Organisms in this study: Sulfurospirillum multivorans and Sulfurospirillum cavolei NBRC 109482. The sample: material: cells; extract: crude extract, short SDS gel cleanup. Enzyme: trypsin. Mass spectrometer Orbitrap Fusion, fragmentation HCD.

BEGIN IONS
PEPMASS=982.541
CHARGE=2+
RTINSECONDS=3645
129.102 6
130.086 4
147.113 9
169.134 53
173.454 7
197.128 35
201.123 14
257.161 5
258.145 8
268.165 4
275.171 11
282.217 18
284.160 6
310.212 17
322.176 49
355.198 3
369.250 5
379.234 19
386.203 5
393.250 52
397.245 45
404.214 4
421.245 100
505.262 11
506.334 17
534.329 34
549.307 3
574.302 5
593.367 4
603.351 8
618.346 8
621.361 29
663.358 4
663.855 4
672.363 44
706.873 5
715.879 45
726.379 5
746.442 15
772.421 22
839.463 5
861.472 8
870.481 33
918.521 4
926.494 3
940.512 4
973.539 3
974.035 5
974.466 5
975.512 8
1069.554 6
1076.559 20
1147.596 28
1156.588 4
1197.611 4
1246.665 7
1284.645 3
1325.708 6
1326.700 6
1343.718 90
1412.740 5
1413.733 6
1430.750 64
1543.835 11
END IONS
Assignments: y(1) at 147.113; y(2) at 275.171; y(3) at 404.214; y(4) at 505.262; y(5) at 618.346; y(6) at 746.442; y(7) at 861.472; y(8) at 975.512; y(9) at 1076.559; y(10) at 1147.596; y(10)^2 at 574.302; y(11) at 1246.665; y(12) at 1343.718; y(12)^2 at 672.363; y(13) at 1430.750; y(13)^2 at 715.879; y(14) at 1543.835; y(14)^2 at 772.421; y(16)^2 at 870.481; b(3) at 322.176; b(4) at 421.245; b(5) at 534.329; b(6) at 621.361; y(1)-H2O at 129.102; y(1)-NH3 at 130.086; y(2)-H2O at 257.161; y(2)-NH3 at 258.145; y(3)-H2O at 386.203; y(12)-H2O at 1325.708; y(12)-NH3 at 1326.700; y(12)-H2O^2 at 663.358; y(12)-NH3^2 at 663.855; y(13)-H2O at 1412.740; y(13)-NH3 at 1413.733; y(13)-H2O^2 at 706.873; b(6)-H2O at 603.351; a(2) at 197.128; a(4) at 393.250; a(5) at 506.334; a(6) at 593.367; precursor-H2O^2 at 973.539; precursor-NH3^2 at 974.035; int. IS at 201.123; int. PVA at 268.165; int. SPV at 284.160; int. IPV at 310.212; int. SPVA at 355.198; int. PVIS at 397.245
Proposed sequence: (pyro)-QIPVISPVATNDKLTEQK - 99%
Calculated monoisotopic mass: 1963.0626 Da
Share of listed intensity explained: 86%
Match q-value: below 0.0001
Protein match: Amino acid ABC transporter, amino acid-binding protein LivJ/LivK-like (SMUL_0639, A0AA86AKH8)
Residues: 112-129
Measured neutral mass: 1963.067 Da
Stretches of unproven order: Q1-I2